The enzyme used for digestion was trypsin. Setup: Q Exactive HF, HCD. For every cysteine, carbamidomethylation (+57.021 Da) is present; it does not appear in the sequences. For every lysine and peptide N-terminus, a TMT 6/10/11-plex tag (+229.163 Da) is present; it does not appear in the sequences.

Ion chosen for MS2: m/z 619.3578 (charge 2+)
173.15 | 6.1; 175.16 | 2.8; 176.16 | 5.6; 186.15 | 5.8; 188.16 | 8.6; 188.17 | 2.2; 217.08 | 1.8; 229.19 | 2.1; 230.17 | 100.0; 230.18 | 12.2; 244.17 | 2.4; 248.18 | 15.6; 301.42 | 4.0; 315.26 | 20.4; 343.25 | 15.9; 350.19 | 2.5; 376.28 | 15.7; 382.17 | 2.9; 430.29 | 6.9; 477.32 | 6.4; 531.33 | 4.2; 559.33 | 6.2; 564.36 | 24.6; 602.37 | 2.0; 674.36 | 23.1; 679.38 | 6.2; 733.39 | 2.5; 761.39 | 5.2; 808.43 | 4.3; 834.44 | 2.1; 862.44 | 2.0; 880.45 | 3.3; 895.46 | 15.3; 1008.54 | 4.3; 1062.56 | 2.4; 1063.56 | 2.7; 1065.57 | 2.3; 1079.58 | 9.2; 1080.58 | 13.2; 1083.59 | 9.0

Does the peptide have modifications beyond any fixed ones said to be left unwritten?
No, there is none to report.

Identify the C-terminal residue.
Lysine (K)

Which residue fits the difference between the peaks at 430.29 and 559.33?
That is a gap of 129.04, so it matches glutamate (E) (residue mass 129.04).

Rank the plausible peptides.
ISEDSTK (almost certain, 99%)

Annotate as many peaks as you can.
{"230.17": "tag ion", "564.36": "y3", "674.36": "b4", "315.26": "a1", "343.25": "b1", "376.28": "y1", "895.46": "y6", "430.29": "b2", "477.32": "y2", "679.38": "y4", "559.33": "b3", "761.39": "b5", "808.43": "y5", "531.33": "a3", "733.39": "a5", "834.44": "a6", "862.44": "b6", "217.08": "internal SE"}

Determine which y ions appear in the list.
y1, y2, y3, y4, y5 and y6.

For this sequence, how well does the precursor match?
Compared with the calculated m/z (619.3556), the error amounts to +3.5 ppm.

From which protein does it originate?
DmX-like protein 2 (Dmxl2, Q8BPN8), residues 1444 to 1450.

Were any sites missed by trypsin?
None.